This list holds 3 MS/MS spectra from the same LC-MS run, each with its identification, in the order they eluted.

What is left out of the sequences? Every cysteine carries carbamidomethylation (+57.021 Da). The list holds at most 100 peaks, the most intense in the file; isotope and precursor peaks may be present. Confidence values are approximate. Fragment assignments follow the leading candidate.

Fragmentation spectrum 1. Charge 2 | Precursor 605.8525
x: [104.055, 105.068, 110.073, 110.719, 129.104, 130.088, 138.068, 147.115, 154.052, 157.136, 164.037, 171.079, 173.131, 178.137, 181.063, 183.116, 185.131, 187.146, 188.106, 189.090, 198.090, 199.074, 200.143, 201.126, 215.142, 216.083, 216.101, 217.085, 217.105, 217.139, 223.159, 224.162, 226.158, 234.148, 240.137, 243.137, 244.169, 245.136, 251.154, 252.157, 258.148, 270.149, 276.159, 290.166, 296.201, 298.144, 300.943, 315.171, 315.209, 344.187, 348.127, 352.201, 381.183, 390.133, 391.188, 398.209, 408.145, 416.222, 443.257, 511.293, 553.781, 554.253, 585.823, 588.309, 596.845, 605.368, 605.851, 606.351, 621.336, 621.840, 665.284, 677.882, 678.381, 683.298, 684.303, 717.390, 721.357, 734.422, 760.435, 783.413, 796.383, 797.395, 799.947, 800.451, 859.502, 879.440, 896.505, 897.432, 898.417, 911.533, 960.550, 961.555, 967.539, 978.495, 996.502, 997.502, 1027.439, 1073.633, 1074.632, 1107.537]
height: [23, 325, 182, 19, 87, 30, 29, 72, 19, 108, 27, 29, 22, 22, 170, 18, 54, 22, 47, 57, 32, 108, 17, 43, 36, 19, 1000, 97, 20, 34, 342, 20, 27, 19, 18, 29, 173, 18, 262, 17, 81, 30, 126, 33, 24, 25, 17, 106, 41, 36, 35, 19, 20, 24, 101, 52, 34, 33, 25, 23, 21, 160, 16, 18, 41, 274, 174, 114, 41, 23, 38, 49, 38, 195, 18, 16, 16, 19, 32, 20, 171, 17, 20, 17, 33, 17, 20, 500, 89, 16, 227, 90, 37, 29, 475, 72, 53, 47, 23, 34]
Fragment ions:
y1: 147.115
y2: 244.169
y3: 315.209
y8: 760.435
y9: 859.502
y10: 960.550
y11: 1073.633
b2: 251.154
b3: 352.201
b8: 783.413
b9: 896.505
b10: 967.539
y1-H2O: 129.104
y1-NH3: 130.088
y2-H2O: 226.158
b6-H2O: 621.336
a2: 223.159
parent-H2O++: 596.845
parent++: 605.851
internal SGL-H2O: 240.137
internal SGL: 258.148
H immonium: 110.073
a2 M+1: 224.162
b2 M+1: 252.157
parent++ M+1: 606.351
y10 M+1: 961.555
y11 M+1: 1074.632
Leading candidate: HITVSTSGLAPK
Certainty: confident, 99%
Modifications: none
Stretches of unproven order: S5-G8
Looks chimeric with: SQVTIEYDEK, charge 2, m/z 606.30; its peaks: b2 216.101, y2 276.159, b3 315.171, y3 391.188, b4 416.222, y4 554.253, y5 683.298, y6 796.383, y7 897.432, y8 996.502

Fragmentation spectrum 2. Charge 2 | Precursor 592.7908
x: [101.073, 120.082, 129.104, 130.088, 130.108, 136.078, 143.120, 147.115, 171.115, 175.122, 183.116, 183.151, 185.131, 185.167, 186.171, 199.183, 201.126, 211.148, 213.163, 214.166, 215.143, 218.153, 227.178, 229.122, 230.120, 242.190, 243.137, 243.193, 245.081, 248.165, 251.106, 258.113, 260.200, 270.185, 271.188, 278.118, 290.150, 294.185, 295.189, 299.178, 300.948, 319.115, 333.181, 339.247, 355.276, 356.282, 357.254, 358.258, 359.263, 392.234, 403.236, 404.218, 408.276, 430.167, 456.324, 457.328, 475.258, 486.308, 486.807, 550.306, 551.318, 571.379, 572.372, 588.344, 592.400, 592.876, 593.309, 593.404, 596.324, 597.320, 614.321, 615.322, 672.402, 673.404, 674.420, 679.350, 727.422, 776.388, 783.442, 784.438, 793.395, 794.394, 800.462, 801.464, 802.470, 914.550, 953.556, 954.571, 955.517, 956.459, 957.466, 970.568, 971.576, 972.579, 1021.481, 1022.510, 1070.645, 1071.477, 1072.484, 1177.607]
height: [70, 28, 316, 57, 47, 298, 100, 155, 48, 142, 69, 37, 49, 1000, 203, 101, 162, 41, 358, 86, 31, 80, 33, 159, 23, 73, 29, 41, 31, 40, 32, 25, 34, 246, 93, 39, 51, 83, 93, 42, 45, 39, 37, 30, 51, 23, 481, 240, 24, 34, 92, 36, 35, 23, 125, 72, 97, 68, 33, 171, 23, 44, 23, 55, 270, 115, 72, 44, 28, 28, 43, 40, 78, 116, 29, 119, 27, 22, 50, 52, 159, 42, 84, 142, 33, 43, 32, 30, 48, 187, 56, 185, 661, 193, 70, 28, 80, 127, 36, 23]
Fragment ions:
y1: 175.122
y2: 290.150
y3: 403.236
y4: 550.306
y5: 679.350
y6: 793.395
y7: 956.459
b2: 229.122
a2: 201.126
F immonium: 120.082
Y immonium: 136.078
y6 M+1: 794.394
y7 M+1: 957.466
Leading candidate: LDYNEFIDR
Certainty: confident, 99%
Modifications: none
Species: Carnobacterium divergens
Stretches of unproven order: L1-D2
Looks chimeric with: IVGLQTDVPLK, charge 2, m/z 591.87; its peaks: y1 147.115, b2 213.163, y2 260.200, b3 270.185, y3 357.254, y4 456.324, y6 672.402, y7 800.462, y9 970.568

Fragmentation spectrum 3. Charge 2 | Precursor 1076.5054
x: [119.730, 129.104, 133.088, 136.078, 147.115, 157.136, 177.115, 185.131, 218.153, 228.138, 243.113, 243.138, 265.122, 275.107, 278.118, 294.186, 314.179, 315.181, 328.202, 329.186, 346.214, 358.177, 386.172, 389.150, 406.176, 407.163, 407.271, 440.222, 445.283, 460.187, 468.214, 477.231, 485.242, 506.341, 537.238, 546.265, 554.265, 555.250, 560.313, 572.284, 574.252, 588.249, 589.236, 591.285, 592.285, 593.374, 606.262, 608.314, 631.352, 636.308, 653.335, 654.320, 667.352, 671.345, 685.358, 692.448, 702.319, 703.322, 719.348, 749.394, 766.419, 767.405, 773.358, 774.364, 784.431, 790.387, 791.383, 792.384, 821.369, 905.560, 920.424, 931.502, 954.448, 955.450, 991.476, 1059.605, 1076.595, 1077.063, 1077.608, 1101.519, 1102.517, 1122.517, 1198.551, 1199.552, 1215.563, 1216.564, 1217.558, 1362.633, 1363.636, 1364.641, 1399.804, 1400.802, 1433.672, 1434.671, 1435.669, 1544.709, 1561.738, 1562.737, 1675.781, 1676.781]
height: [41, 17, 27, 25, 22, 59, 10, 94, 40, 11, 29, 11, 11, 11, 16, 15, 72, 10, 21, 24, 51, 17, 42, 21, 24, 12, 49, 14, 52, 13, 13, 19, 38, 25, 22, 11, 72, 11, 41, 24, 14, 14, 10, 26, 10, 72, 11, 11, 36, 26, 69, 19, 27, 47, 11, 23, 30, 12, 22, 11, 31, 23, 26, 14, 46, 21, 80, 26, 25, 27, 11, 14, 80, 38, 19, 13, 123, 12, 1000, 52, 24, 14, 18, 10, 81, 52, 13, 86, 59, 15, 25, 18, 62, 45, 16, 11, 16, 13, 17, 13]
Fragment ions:
y1: 147.115
y2: 218.153
y3: 346.214
y4: 445.283
y5: 560.313
y6: 631.352
y7: 791.383
y8: 954.448
y9: 1101.519
y10: 1215.563
y11: 1362.633
y12: 1433.672
y13: 1561.738
y14: 1675.781
b2: 185.131
b3: 314.179
b5: 591.285
b6: 719.348
b7: 790.387
y1-H2O: 129.104
y3-H2O: 328.202
y3-NH3: 329.186
y13-NH3: 1544.709
b6-NH3: 702.319
b7-NH3: 773.358
b8-NH3: 920.424
a2: 157.136
internal VQ: 228.138
internal NQ: 243.113
internal LE: 243.138
internal YN: 278.118
internal EYN-H2O: 389.150
internal YNQ: 406.176
internal EYN: 407.163
Y immonium: 136.078
b3 M+1: 315.181
b5 M+1: 592.285
b6-NH3 M+1: 703.322
b7-NH3 M+1: 774.364
y7 M+1: 792.384
y8 M+1: 955.450
y9 M+1: 1102.517
y10 M+1: 1216.564
y10 M+2: 1217.558
y11 M+1: 1363.636
y11 M+2: 1364.641
y12 M+1: 1434.671
y12 M+2: 1435.669
y13 M+1: 1562.737
y14 M+1: 1676.781
Leading candidate: ALEYNQAFNFYCADVQAK
Certainty: confident, 99%
Modifications: only the fixed ones
Stretches of unproven order: A1-L2

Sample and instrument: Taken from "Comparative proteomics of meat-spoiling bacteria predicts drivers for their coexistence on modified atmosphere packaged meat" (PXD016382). The digestion used trypsin. Spectra were recorded on Q Exactive HF-X using HCD fragmentation.